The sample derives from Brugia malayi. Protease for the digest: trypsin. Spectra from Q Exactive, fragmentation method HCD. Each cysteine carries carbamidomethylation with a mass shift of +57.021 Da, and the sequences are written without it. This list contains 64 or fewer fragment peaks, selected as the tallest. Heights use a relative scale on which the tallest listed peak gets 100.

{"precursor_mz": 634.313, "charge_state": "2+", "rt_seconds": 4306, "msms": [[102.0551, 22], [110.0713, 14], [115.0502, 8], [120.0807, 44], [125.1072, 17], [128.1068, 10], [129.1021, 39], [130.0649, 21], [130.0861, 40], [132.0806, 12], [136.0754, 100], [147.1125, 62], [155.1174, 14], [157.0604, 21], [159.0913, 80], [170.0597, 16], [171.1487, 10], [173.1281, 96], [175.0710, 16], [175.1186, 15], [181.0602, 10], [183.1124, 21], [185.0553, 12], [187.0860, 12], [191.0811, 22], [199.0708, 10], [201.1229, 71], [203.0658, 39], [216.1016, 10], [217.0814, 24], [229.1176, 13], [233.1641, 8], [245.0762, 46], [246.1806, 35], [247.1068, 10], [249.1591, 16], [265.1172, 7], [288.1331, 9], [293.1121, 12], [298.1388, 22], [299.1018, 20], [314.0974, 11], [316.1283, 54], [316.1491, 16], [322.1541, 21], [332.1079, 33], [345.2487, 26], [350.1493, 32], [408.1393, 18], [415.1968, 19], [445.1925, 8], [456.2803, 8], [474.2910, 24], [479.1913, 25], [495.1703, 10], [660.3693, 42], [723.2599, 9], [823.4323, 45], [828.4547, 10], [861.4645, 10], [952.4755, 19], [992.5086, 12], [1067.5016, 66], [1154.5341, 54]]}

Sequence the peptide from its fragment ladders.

The precursor is at m/z 634.313, its charge is 2+, and its neutral mass is 1266.611 Da.

From the C-terminus, the y series, with water plus one proton (19.018) as its origin:
y1 147.1125: +128.0947 = K
y2 246.1806: +99.0681 = V
y3 345.2487: +99.0681 = V
y4 474.2910: +129.0423 = E
y5 660.3693: +186.0783 = W
y6 823.4323: +163.0630 = Y
y7 952.4755: +129.0432 = E
y8 1067.5016: +115.0261 = D
y9 1154.5341: +87.0325 = S
Last y -> MH+ (whole peptide): 113.08 = L/I

b series (read from the N-terminus; start 1.007, a proton):
b2 201.1229: +200.1156 = maybe L/I + S, or T + V; order not shown
b3 316.1491: +115.0262 = D
b4 445.1925: +129.0434 = E

The peptide comes out as LSDEYWEVVK, calculated mass 1266.613 Da. The masses do not tell L from I, so that choice is not read from the ladders.

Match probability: 0.99
Interpreted peaks: {"immonium Y": 136.08, "a2": 173.13, "immonium W": 159.09, "b2": 201.12, "y8": 1067.50, "y1": 147.11, "y9": 1154.53, "int. WE": 316.13, "int. DE": 245.08, "y6": 823.43, "y5": 660.37, "y1-17": 130.09, "int. SD": 203.07, "y1-18": 129.10, "y2": 246.18, "int. SDE": 332.11, "int. YW": 350.15, "y3": 345.25, "int. EYW": 479.19, "y4": 474.29, "int. DE-28": 217.08, "b3-18": 298.14, "immonium E": 102.06, "b2-18": 183.11, "int. YW-28": 322.15, "y7": 952.48, "int. WEV": 415.20, "int. DEY": 408.14, "b3": 316.15, "int. SD-28": 175.07, "int. EV": 229.12, "int. EY": 293.11, "int. SD-18": 185.06, "int. SDE-18": 314.10, "int. SDEY": 495.17, "int. WE-28": 288.13, "b4": 445.19, "y4-18": 456.28, "int. EY-28": 265.12}